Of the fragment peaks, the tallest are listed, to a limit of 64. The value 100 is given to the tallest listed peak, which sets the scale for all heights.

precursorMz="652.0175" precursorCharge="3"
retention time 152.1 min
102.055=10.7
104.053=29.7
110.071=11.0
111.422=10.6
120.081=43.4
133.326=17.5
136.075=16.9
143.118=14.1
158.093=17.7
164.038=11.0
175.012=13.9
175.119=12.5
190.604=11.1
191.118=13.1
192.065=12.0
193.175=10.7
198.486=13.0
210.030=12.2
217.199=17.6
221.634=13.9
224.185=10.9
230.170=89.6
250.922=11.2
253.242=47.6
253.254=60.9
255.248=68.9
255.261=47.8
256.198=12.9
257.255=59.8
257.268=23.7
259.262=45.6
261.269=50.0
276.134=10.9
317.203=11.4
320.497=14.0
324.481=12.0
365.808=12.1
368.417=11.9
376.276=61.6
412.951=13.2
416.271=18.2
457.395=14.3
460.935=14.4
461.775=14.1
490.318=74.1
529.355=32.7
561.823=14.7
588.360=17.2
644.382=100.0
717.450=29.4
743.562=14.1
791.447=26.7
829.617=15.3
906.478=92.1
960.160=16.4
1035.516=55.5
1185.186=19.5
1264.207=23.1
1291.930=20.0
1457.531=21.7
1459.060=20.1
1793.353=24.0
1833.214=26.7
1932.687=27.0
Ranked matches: {"[TMT6plex]-SVIDFDEMAGGLNK[TMT6plex]": "confident"}
Mass error: +1.2 ppm
Share of listed intensity explained: 39%
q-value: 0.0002
Matched peaks: 644.382 (b4) | 906.478 (b6) | 230.170 (whole tag) | 490.318 (y2) | 376.276 (y1) | 1035.516 (b7) | 120.081 (imm(F)) | 529.355 (b3) | 104.053 (imm(M)) | 717.450 (y5) | 791.447 (b5) | 416.271 (b2) | 317.203 (b1) | 102.055 (imm(E))

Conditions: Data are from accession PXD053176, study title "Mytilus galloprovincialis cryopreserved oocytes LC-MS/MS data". Origin (species): Mytilus galloprovincialis. Sample details: material: oocytes; multiplexed conditions: seawater control, DMSO 1.5 M, ethylene glycol 1.5 M, each cryoprotectant with flash freezing or monitored slow freezing; fraction: 5. Proteins were cut into peptides with trypsin. Source instrument: LTQ Orbitrap Elite.